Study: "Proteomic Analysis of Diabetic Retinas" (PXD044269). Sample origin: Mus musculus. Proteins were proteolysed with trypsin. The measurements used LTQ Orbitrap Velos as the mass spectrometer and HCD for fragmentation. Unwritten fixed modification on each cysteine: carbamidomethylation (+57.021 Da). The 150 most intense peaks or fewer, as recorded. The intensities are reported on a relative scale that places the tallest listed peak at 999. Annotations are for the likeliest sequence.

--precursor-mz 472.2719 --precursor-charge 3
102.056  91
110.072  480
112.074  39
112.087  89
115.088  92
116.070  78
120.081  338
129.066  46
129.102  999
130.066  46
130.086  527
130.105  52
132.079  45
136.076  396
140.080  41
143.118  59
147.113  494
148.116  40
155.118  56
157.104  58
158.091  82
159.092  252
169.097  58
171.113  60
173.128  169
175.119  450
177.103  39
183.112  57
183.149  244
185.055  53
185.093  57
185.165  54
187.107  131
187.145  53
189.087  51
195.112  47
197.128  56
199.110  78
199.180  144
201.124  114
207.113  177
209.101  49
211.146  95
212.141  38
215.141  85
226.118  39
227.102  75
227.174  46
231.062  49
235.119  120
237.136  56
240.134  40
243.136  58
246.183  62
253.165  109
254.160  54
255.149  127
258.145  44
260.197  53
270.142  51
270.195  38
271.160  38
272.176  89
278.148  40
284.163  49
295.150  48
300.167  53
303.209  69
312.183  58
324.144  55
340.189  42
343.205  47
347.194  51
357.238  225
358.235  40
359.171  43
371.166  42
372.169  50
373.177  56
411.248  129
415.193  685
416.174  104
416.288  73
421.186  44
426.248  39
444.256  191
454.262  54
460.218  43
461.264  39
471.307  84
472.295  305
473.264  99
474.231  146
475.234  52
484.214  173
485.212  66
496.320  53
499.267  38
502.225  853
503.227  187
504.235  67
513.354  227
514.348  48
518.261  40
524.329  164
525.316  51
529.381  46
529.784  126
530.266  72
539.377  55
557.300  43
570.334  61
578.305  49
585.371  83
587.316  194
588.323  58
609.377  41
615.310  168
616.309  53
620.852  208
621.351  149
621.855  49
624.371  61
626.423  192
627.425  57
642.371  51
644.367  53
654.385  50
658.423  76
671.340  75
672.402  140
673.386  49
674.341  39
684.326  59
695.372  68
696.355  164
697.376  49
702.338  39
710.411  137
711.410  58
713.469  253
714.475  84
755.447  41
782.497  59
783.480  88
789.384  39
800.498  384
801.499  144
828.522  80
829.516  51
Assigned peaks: {"147.113": "y1 +K", "260.197": "y2 +I", "513.354": "y4 +RP", "713.469": "y6 +SL", "357.238": "y6^2", "800.498": "y7 +S", "300.167": "b2 +[Acetyl]-RT", "415.193": "b3 +D", "502.225": "b4 +S", "615.310": "b5 +L", "702.338": "b6 +S", "789.384": "b7 +S", "529.784": "b9^2 +LR", "578.305": "b10^2 +P", "129.102": "y1-18", "130.086": "y1-17", "496.320": "y4-17", "782.497": "y7-18", "783.480": "y7-17", "484.214": "b4-18", "684.326": "b6-18", "272.176": "a2", "474.231": "a4", "587.316": "a5", "444.256": "internal SSLR", "112.087": "Imm-R-17", "130.105": "y1-18 iso1", "148.116": "y1 iso1", "475.234": "a4 iso1", "503.227": "b4 iso1", "504.235": "b4 iso2", "588.323": "a5 iso1", "616.309": "b5 iso1", "714.475": "y6 iso1", "801.499": "y7 iso1"}
First choice: [Acetyl]-RTDSLSSLRPIK (good, 85%); or something unlisted (speculative, 15%)
Molecular formula: C60H107N19O20; Error: -0.1 ppm; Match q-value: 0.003; Source protein: Beta-crystallin B2 (Crybb2, P62696); Location: 90-101; Species: Mus musculus; Precursor neutral mass: 1413.794 Da; Order not fixed by the main ion series: R1-T2